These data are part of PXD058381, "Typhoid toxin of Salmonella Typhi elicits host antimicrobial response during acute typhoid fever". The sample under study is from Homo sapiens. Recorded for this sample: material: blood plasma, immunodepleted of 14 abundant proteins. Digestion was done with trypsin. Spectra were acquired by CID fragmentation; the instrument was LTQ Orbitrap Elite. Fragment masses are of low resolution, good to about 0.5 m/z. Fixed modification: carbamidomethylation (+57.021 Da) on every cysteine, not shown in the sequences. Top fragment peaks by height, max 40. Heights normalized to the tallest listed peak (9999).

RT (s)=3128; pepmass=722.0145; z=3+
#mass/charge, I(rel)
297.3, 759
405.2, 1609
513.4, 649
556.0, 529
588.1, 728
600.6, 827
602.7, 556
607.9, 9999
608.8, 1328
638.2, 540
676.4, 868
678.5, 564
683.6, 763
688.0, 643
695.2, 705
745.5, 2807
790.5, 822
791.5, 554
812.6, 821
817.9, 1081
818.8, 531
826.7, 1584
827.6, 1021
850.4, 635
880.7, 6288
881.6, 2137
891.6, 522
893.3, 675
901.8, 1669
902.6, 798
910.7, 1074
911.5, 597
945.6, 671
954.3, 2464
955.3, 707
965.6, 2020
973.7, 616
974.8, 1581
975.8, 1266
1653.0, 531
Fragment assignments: 513.4 -> y5, 676.4 -> y6 +Y, 790.5 -> y7 +N, 880.7 -> y16++, 954.3 -> y17++ +F, 405.2 -> b3 +CPF, 745.5 -> b6 +PSR, 638.2 -> b11++, 688.0 -> b12++ +V, 826.7 -> b14++ +NY, 910.7 -> b16++ +PA, 974.8 -> b17++ +K, 556.0 -> b10-H2O++, 965.6 -> b17-H2O++, 901.8 -> b16-H2O++ or b16-NH3++
Proposed sequence: CPFPSRPDNGFVNYPAKPT - 99%
Modified residues: only the fixed ones | Calculated mass: 2163.0208 Da | Cleavages seen: 9 of 18 | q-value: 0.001 | Taxon: Homo sapiens | Observed mass: 2163.022 Da | Order not shown by the fragments: C1-P2, P4-R6, P7-F11, P15-A16, P18-T19